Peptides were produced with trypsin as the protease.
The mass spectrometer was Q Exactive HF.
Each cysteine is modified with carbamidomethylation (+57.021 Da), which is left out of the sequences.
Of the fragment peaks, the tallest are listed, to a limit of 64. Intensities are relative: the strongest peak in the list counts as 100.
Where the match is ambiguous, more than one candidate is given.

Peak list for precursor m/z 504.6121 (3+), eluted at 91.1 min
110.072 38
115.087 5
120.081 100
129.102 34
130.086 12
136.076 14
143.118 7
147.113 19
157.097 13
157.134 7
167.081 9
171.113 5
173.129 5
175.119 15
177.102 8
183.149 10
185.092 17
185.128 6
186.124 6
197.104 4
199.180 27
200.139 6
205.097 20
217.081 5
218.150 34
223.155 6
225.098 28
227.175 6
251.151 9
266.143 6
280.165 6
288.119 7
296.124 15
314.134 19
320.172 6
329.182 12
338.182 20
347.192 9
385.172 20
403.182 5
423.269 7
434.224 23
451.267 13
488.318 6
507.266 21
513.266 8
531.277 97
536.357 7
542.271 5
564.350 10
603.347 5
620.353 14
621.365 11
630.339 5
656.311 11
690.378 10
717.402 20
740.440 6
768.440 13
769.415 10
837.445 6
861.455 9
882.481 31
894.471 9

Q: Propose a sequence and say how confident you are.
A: LLSHLGFNVPSEAK
How sure: firm
Runners-up: none

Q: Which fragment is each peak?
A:
120.081,F immonium
531.277,y5
110.072,H immonium
218.150,y2
129.102,y1-H2O
882.481,b8
225.098,int. SH
199.180,a2
434.224,y4
205.097,int. GF
338.182,int. LSH
385.172,int. PSEA
314.134,int. PSE
147.113,y1
185.092,int. PS
296.124,int. PSE-H2O
451.267,b4
157.097,int. PS-CO
768.440,b7
130.086,y1-NH3
329.182,y3-H2O
621.365,b6
564.350,b5
167.081,int. PS-H2O
251.151,int. HL
347.192,y3
177.102,int. GF-CO
513.266,y5-H2O
143.118,int. LG-CO
288.119,int. SEA
536.357,a5
423.269,a4
266.143,y5(2+)
320.172,int. LSH-H2O
223.155,int. HL-CO
740.440,a7
227.175,b2
200.139,y2-H2O
171.113,int. LG
630.339,y6
217.081,int. SE
197.104,int. SH-CO

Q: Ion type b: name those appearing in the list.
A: b2, b4, b5, b6, b7 and b8.

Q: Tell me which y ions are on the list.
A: y1, y2, y3, y4, y5 and y6.

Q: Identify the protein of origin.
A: Sec16 Sec23-binding domain-containing protein (LOC100788642, I1L5K0), residues 460 to 473; the same sequence is also encoded elsewhere (other genes: 1).

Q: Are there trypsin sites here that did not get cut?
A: No, none.